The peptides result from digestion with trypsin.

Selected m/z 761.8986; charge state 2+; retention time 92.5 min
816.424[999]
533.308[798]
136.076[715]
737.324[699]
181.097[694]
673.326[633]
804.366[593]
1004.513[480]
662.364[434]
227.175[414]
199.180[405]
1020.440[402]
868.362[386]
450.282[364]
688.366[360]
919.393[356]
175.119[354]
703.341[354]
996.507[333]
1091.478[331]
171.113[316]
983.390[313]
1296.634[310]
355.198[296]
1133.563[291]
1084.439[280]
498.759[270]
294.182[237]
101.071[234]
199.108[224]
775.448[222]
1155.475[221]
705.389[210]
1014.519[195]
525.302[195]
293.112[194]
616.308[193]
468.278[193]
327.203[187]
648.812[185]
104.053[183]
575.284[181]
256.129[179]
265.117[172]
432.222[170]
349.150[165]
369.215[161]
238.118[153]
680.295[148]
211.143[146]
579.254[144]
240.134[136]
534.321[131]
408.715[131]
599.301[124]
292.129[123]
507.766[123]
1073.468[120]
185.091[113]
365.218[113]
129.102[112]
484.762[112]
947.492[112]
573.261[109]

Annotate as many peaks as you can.
450.282 y3 +FRK
662.364 y5 +PD
775.448 y6 +I
947.492 y8 +GD
1004.513 y9 +G
1133.563 y10 +E
1296.634 y11 +Y
648.812 y11++
227.175 b2 +LL
129.102 y1-H2O
199.180 a2
136.076 Imm-Y

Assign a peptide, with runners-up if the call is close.
LLYEGGDIPDFRK (confident, 99%)
Probably co-isolated: IPSAVGYQPTLATDMGTM[Oxidation]QER, charge 3, m/z 761.36; its peaks: y1 175.119, b2 211.143, b4 369.215, y3 432.222, b5 468.278, b6 525.302, y4 579.254, b7 688.366, y6 737.324, b8 816.424, y7 868.362, y8 983.390, b10 1014.519, y9 1084.439, y10 1155.475